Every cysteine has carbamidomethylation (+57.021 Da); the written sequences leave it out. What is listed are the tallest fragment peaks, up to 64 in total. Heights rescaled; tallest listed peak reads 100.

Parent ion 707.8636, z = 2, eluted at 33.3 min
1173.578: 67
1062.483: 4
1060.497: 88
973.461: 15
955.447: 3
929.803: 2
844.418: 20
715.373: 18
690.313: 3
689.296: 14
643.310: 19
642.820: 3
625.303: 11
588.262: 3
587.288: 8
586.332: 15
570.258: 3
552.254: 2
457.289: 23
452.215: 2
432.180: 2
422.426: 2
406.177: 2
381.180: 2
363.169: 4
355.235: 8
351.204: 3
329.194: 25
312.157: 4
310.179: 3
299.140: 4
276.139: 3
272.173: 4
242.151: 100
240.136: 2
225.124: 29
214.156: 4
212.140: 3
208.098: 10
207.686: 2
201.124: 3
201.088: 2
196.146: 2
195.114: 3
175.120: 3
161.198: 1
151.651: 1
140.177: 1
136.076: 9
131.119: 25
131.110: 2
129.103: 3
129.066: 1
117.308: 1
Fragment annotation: 175.12 is y(1); 201.12 is internal-IS; 214.16 is a(2); 225.12 is b(2)-NH3; 242.15 is b(2); 272.17 is y(2); 329.19 is y(3); 355.24 is b(3); 457.29 is y(4); 586.33 is y(5); 587.29 is y(10)^2; 715.37 is y(6); 844.42 is y(7); 955.45 is y(8)-H2O; 973.46 is y(8); 1060.50 is y(9); 1173.58 is y(10)
Candidate: LQISEEEEKGPR
Est. probability: 99%
Calculated mass: 1413.7100 Da | Precursor mass error: +1.9 ppm | Species: Homo sapiens

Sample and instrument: This one is from Homo sapiens. Which fragmentation method? HCD.